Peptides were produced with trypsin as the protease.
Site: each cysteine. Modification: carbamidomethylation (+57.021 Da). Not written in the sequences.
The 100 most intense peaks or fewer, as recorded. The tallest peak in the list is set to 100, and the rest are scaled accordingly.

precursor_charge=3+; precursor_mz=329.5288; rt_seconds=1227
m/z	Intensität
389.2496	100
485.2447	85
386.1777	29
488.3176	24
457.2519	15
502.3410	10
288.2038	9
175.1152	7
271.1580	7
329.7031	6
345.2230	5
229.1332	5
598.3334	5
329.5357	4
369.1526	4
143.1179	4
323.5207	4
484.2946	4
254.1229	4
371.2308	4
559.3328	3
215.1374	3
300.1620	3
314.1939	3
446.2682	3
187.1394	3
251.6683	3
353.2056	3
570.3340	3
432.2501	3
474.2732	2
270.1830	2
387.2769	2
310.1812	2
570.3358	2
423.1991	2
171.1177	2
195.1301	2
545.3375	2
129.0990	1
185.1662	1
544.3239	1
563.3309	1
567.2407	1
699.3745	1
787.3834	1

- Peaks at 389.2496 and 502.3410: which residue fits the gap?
  The separation is 113.0914, consistent with leucine or isoleucine (L/I) at residue mass 113.0841.

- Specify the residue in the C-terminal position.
  R = arginine.

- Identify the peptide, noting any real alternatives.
  1. NRDVITLR - 0.98

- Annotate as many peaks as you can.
  y2 +LR at 288.20 | y3 +T at 389.25 | y3^2 at 195.13 | y4 +I at 502.34 | y4^2 at 251.67 | b3 +NRD at 386.18 | b4 +V at 485.24 | b5 +I at 598.33 | b6 +T at 699.37 | b2-NH3 at 254.12 | b3-NH3 at 369.15 | a4 at 457.25 | a5 at 570.34 | p-H2O^3 at 323.52 | internal IT at 215.14

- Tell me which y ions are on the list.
  y2, y3 and y4.

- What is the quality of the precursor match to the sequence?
  m/z (calc) = 329.5296; error = -2.3 ppm.